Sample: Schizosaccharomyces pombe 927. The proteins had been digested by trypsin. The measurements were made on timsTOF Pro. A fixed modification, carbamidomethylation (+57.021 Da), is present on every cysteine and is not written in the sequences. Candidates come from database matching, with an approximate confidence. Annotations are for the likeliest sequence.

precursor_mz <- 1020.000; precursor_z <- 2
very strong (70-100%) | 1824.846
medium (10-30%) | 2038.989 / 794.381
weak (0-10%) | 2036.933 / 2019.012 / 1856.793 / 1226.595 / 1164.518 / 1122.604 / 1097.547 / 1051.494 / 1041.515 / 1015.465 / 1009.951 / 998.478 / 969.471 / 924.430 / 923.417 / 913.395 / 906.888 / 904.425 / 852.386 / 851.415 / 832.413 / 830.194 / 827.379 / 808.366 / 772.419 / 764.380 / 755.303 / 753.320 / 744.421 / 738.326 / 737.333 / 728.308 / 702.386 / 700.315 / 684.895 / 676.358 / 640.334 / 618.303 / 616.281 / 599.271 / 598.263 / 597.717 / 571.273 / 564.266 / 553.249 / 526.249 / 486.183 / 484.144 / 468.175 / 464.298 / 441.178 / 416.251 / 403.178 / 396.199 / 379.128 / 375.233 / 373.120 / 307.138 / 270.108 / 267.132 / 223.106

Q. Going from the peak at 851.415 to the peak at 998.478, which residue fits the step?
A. The match is phenylalanine (F): gap 147.063, residue mass 147.068.

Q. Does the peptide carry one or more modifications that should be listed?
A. No.

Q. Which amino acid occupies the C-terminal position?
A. Residue: lysine (K).

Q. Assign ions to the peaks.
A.
270.108,int. PGD
486.183,int. PGDSE
564.266,y5
571.273,b6
599.271,int. PGDSEL
700.315,b7
764.380,y7
827.379,y15-NH3²⁺
851.415,y8
904.425,y17-NH3²⁺
924.430,b9-H2O
969.471,y18²⁺
998.478,y9
1041.515,b10
1097.547,y10
1226.595,y11
1824.846,y17
2038.989,precursor

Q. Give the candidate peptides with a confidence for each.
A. TLPGDSELEVFSSISNESK - 99%